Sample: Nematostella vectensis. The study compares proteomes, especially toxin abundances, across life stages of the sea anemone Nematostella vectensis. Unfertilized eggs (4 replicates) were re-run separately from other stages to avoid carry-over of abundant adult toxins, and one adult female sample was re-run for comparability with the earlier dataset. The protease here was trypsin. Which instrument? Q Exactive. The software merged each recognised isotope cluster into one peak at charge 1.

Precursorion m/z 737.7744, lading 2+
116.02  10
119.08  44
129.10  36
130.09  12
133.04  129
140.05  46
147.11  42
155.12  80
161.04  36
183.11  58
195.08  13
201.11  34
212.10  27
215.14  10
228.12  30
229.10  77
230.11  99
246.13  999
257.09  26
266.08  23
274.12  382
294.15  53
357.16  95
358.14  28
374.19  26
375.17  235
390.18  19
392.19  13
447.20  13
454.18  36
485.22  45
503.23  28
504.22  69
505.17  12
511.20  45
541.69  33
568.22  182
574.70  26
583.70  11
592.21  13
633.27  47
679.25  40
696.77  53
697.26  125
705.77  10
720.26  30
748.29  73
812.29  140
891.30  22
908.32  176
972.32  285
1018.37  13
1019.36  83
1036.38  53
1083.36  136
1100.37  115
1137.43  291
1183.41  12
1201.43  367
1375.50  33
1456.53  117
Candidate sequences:
1) C[Carbamidomethyl]LTQC[Carbamidomethyl]DEGGC[Carbamidomethyl]M[Oxidation]K (near certain, 99%)
Modifications: carbamidomethylation on C1, carbamidomethylation on C5, carbamidomethylation on C10 and oxidation on M11; Theoretical neutral mass: 1473.5357 Da; Precursor error: -1.0 ppm; Share of listed intensity explained: 82%; Source protein: Toxin NvePTx1 (v1g239401, A7RMN1); Location: 61-72; Organism: Nematostella vectensis; Observed mass: 1473.534 Da; Residues whose order the peaks leave open: C1-L2
Annotation:
a2+: 246.13
b2+: 274.12
y10+: 1201.43
y10-CH4SO+: 1137.43
y8+: 972.32
b3+: 375.17
y5+: 568.22
y8-CH4SO+: 908.32
y7+: 812.29
y9-NH3+: 1083.36
a1+: 133.04
y6+: 697.26
y9+: 1100.37
internal TQ: 230.11
b3-H2O+: 357.16
y7-CH4SO+: 748.29
y5-CH4SO+: 504.22
y2+: 294.15
y9-CH4SO+: 1036.38
y6-CH4SO+: 633.27
b4-H2O+: 485.22
y4+: 511.20
y1+: 147.11
y6-H2O+: 679.25
y1-H2O+: 129.10
y3+: 454.18
y9-H2O++: 541.69
b4+: 503.23
internal TQ-H2O: 212.10
y10-H2O++: 592.21
y4-CH4SO+: 447.20
internal TQC[Carbamidomethyl]D: 505.17
y1-NH3+: 130.09
y10-H2O+: 1183.41
p-CH4SO++: 705.77
internal LT: 215.14